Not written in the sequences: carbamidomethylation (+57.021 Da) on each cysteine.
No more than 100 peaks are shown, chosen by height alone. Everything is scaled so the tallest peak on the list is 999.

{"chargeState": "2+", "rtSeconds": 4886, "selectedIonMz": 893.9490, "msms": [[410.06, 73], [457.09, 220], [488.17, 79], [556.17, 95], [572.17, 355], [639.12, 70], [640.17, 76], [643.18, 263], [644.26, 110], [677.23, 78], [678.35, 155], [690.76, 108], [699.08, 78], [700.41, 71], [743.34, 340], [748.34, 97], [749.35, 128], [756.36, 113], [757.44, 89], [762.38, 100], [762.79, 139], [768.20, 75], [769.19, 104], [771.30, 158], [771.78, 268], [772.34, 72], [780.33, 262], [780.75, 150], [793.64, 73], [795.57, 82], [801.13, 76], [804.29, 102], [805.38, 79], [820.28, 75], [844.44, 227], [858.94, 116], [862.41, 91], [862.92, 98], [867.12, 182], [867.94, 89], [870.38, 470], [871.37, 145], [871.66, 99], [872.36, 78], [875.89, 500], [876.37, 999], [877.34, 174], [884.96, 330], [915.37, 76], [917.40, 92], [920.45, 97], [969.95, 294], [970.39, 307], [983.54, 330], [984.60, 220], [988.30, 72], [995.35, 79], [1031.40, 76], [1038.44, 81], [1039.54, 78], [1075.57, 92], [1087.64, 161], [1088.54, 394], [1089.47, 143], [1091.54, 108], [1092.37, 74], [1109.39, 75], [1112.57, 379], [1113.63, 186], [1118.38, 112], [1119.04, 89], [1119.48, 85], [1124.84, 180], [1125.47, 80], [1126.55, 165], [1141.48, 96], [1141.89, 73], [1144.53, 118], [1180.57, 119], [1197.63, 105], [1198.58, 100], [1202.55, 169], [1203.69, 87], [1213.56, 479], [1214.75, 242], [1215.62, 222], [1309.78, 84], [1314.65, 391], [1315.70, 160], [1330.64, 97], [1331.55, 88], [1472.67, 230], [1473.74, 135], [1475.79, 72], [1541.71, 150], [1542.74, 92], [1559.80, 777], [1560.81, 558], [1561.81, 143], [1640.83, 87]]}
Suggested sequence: VQSGTTTELNLADYFK [99%]
Monoisotopic mass: 1785.8785 Da | Precursor mass error: +2.8 ppm | Share of listed intensity explained: 47% | Bond coverage: 13 of 15 | Neutral mass: 1785.883 Da | Cleavage: one end was not made by the enzyme | Stretches of unproven order: G4-T5, Y14-F15
Fragment ions: 457.09 y3, 572.17 y4, 643.18 y5, 756.36 y6, 870.38 y7, 983.54 y8, 1112.57 y9, 1213.56 y10, 1314.65 y11, 1472.67 y13, 1559.80 y14, 780.33 y14^2+, 844.44 y15^2+, 804.29 b8, 917.40 b9, 1031.40 b10, 1144.53 b11, 1330.64 b13, 1640.83 b15, 1541.71 y14-18, 556.17 b6-18, 1126.55 b11-18, 1197.63 b12-18, 1475.79 b14-18, 884.96 prec-18^2+, 644.26 y5 isotope, 871.37 y7 isotope, 984.60 y8 isotope, 1113.63 y9 isotope, 1214.75 y10 isotope, 1315.70 y11 isotope, 1331.55 b13 isotope, 1473.74 y13 isotope, 1542.74 y14-18 isotope, 1560.81 y14 isotope

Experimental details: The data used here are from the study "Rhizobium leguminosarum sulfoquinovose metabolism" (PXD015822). organism=Rhizobium cf. leguminosarum. Protease for the digest: trypsin. Instrument = LTQ Orbitrap Elite; fragmentation = CID. Fragment m/z values are accurate only to about 0.5.